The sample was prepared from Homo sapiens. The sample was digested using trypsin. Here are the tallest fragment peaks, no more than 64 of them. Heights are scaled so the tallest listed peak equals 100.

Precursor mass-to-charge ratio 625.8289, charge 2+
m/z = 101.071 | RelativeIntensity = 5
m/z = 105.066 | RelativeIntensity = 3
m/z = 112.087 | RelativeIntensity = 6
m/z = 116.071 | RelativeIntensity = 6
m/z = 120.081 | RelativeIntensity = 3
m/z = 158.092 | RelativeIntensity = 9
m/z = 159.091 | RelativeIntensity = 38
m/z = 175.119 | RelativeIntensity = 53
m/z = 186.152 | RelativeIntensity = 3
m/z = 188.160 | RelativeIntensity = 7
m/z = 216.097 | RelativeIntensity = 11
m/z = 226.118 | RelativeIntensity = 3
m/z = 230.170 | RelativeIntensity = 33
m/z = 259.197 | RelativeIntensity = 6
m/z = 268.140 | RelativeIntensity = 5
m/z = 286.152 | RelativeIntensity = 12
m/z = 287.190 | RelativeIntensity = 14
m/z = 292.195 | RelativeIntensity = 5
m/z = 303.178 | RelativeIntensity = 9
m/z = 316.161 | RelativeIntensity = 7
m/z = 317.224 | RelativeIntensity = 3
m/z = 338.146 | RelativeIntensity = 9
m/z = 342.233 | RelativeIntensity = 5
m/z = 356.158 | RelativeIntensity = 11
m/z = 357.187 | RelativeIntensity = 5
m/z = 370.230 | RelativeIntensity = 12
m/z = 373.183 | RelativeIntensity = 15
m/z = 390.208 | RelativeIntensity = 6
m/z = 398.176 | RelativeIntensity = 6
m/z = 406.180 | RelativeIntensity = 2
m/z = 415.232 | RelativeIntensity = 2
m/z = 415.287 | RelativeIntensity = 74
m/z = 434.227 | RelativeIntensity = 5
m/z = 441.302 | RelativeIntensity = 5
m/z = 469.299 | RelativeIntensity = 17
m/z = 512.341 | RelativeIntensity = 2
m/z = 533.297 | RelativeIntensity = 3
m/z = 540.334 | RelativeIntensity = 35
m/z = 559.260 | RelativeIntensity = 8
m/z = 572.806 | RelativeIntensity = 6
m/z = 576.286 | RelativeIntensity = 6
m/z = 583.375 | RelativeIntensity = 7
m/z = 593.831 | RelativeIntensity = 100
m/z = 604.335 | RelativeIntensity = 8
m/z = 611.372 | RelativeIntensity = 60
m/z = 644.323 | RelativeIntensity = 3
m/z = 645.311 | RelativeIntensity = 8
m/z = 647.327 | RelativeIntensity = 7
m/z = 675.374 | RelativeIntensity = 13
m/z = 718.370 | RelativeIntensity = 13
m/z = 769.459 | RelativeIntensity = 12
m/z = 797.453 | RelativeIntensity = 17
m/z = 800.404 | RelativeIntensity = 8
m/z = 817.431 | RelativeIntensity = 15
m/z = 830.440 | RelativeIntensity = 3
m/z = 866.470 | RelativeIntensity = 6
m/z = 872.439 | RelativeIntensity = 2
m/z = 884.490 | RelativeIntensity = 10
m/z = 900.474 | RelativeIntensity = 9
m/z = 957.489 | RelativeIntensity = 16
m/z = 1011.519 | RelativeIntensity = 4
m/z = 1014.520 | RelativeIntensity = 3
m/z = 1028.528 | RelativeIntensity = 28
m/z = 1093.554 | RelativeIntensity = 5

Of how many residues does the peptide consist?
Peptide length = 9 residues.

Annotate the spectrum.
175.119: y1 +R
303.178: y2 +Q
390.208: y3 +S
576.286: y4 +W
647.327: y5 +A
718.370: y6 +A
817.431: y7 +V
287.190: b1 +(tmt)-G
434.227: b2 +M(ox)
533.297: b3 +V
604.335: b4 +A
675.374: b5 +A
158.092: y1-NH3
286.152: y2-NH3
373.183: y3-NH3
559.260: y4-NH3
800.404: y7-NH3
900.474: y8-CH4SO
370.230: b2-CH4SO
469.299: b3-CH4SO
540.334: b4-CH4SO
611.372: b5-CH4SO
797.453: b6-CH4SO
259.197: a1
593.831: precursor-CH4SO^2+
101.071: Q immonium
112.087: R-NH3 immonium
159.091: W immonium
230.170: whole tag

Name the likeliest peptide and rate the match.
(tmt)-GM(ox)VAAWSQR (high, 99%)